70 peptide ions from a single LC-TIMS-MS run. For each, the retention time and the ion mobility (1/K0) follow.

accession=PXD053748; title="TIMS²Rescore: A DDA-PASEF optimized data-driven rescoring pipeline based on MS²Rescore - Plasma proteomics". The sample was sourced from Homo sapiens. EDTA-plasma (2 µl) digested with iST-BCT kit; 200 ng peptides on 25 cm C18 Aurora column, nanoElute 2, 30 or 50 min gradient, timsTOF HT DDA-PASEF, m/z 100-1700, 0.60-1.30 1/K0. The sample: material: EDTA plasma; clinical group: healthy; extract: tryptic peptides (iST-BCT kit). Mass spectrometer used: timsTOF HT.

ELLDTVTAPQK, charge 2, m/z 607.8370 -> 1/K0 0.916, RT 21.5 min
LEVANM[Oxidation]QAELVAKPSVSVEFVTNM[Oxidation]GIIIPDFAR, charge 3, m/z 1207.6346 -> 1/K0 1.160, RT 32.2 min
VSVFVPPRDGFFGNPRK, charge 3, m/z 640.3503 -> 1/K0 0.925, RT 25.7 min
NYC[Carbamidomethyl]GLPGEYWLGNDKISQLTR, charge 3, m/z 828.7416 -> 1/K0 0.952, RT 30.1 min
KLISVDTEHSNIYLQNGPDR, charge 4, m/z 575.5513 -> 1/K0 0.845, RT 21.5 min
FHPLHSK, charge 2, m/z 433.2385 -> 1/K0 0.785, RT 8.1 min
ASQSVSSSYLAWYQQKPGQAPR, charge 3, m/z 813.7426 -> 1/K0 1.010, RT 24.1 min
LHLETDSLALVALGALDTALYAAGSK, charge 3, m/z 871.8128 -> 1/K0 1.149, RT 33.8 min
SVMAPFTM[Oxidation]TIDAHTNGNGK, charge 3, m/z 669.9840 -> 1/K0 0.905, RT 24.1 min
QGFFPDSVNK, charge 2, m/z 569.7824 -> 1/K0 0.871, RT 23.0 min
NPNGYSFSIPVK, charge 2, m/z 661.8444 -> 1/K0 0.947, RT 26.1 min
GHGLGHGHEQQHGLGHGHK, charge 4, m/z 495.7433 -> 1/K0 0.776, RT 3.6 min
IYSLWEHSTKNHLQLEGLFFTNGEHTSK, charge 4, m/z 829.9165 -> 1/K0 1.049, RT 28.6 min
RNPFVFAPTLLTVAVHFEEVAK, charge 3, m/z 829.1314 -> 1/K0 1.135, RT 33.0 min
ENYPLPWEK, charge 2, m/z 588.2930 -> 1/K0 0.889, RT 26.2 min
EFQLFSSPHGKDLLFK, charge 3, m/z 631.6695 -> 1/K0 0.863, RT 29.3 min
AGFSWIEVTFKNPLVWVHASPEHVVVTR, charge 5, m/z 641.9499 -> 1/K0 0.948, RT 32.2 min
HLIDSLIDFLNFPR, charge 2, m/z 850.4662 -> 1/K0 1.115, RT 33.7 min
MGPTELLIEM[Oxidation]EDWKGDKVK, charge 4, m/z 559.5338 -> 1/K0 0.782, RT 26.3 min
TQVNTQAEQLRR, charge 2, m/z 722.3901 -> 1/K0 1.020, RT 12.1 min
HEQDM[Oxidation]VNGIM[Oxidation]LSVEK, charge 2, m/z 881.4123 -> 1/K0 1.052, RT 20.3 min
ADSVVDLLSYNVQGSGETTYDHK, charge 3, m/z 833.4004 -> 1/K0 1.006, RT 29.0 min
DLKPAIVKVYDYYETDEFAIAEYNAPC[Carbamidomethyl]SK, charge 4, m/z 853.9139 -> 1/K0 0.929, RT 31.3 min
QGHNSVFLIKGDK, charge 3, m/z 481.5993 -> 1/K0 0.790, RT 16.4 min
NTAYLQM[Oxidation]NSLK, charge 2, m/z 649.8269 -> 1/K0 0.951, RT 17.4 min
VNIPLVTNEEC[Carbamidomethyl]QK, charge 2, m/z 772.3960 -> 1/K0 1.017, RT 24.8 min
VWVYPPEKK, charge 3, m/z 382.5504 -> 1/K0 0.732, RT 18.5 min
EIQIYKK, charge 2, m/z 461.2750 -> 1/K0 0.788, RT 13.4 min
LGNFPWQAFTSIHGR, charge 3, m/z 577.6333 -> 1/K0 0.833, RT 31.1 min
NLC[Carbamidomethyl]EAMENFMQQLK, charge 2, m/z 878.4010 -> 1/K0 1.087, RT 32.7 min
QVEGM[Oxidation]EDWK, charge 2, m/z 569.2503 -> 1/K0 0.860, RT 13.8 min
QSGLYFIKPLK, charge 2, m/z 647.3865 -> 1/K0 0.987, RT 25.7 min
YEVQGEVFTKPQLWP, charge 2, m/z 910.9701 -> 1/K0 1.115, RT 31.3 min
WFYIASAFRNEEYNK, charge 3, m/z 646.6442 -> 1/K0 0.851, RT 28.9 min
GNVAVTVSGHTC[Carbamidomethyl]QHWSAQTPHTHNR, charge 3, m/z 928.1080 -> 1/K0 1.056, RT 14.4 min
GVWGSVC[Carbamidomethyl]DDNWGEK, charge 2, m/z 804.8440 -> 1/K0 1.016, RT 25.0 min
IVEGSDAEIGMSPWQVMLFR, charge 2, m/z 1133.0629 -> 1/K0 1.231, RT 33.2 min
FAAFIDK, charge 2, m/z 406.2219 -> 1/K0 0.732, RT 20.1 min
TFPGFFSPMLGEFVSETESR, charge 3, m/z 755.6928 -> 1/K0 0.910, RT 33.6 min
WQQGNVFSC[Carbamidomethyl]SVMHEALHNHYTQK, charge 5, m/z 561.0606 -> 1/K0 0.818, RT 23.8 min
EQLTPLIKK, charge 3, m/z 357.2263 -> 1/K0 0.679, RT 17.9 min
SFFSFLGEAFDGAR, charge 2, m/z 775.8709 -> 1/K0 1.011, RT 33.4 min
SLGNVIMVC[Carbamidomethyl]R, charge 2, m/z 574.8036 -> 1/K0 0.868, RT 24.4 min
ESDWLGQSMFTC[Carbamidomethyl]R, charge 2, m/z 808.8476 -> 1/K0 1.029, RT 29.4 min
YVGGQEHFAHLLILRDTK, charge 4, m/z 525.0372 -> 1/K0 0.830, RT 23.8 min
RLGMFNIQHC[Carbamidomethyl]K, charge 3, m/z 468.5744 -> 1/K0 0.777, RT 18.2 min
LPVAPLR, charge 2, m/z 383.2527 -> 1/K0 0.779, RT 20.6 min
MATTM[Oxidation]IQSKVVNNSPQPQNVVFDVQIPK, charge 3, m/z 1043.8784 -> 1/K0 1.064, RT 28.6 min
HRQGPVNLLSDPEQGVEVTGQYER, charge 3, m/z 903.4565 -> 1/K0 0.972, RT 24.2 min
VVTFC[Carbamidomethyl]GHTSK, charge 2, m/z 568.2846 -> 1/K0 0.877, RT 12.4 min
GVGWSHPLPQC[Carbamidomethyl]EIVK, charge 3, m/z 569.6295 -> 1/K0 0.792, RT 23.4 min
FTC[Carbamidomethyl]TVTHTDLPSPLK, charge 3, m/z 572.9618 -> 1/K0 0.851, RT 23.3 min
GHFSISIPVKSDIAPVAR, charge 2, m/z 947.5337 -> 1/K0 1.173, RT 26.1 min
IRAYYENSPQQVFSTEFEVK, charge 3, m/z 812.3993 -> 1/K0 0.963, RT 27.7 min
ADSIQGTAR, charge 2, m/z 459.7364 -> 1/K0 0.766, RT 9.2 min
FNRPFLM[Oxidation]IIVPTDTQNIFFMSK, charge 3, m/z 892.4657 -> 1/K0 0.989, RT 32.7 min
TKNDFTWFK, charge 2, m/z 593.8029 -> 1/K0 0.891, RT 24.0 min
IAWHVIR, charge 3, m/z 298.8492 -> 1/K0 0.673, RT 20.2 min
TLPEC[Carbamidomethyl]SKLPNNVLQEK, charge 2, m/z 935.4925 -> 1/K0 1.135, RT 21.8 min
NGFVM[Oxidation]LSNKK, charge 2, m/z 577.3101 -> 1/K0 0.923, RT 15.3 min
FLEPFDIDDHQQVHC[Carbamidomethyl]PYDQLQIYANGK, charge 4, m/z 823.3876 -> 1/K0 0.887, RT 30.0 min
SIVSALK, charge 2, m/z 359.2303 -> 1/K0 0.703, RT 19.2 min
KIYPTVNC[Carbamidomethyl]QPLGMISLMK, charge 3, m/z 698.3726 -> 1/K0 0.875, RT 30.8 min
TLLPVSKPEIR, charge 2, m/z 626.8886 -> 1/K0 0.981, RT 21.8 min
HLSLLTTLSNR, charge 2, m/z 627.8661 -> 1/K0 0.943, RT 24.6 min
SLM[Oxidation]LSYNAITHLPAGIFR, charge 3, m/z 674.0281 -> 1/K0 0.908, RT 31.7 min
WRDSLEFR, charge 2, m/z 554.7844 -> 1/K0 0.866, RT 20.6 min
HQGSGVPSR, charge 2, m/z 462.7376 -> 1/K0 0.785, RT 6.8 min
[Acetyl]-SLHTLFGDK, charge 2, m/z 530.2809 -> 1/K0 0.858, RT 24.1 min
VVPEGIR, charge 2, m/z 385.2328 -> 1/K0 0.740, RT 14.6 min